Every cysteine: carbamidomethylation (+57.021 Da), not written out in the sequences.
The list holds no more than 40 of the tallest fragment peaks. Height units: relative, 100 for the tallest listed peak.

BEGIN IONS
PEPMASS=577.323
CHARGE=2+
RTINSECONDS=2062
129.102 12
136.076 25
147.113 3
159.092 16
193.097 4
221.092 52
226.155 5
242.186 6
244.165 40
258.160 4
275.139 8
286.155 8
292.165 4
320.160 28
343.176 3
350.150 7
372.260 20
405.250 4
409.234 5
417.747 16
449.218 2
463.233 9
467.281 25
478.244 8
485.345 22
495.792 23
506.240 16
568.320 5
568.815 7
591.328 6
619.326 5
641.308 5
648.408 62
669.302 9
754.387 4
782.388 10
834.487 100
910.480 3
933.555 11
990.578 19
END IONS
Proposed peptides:
- YGVWYLKPK: high
Modified residues: none | Order taken from the database: none
Marked peaks: 129.102 (y1-H2O), 136.076 (imm(Y)), 147.113 (y1), 159.092 (imm(W)), 193.097 (a2), 221.092 (b2), 226.155 (y2-H2O), 242.186 (int LK), 244.165 (y2), 258.160 (int VW-CO), 286.155 (int VW), 292.165 (a3), 320.160 (b3), 343.176 (int GVW), 350.150 (int WY), 372.260 (y3), 405.250 (int YLK), 409.234 (y6-NH3 2+), 417.747 (y6 2+), 449.218 (int VWY), 463.233 (int WYL), 467.281 (y7 2+), 478.244 (a4), 485.345 (y4), 495.792 (y8 2+), 506.240 (b4), 568.320 (precursor-H2O 2+), 568.815 (precursor-NH3 2+), 591.328 (int WYLK), 641.308 (a5), 648.408 (y5), 669.302 (b5), 754.387 (a6), 782.388 (b6), 834.487 (y6), 910.480 (b7), 933.555 (y7), 990.578 (y8)

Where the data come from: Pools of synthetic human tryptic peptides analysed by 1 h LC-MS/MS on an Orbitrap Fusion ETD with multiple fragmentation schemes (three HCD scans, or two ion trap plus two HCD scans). Sample details: run type: standard. For these spectra the fragmentation method was HCD. Sample: chemically synthesised peptides.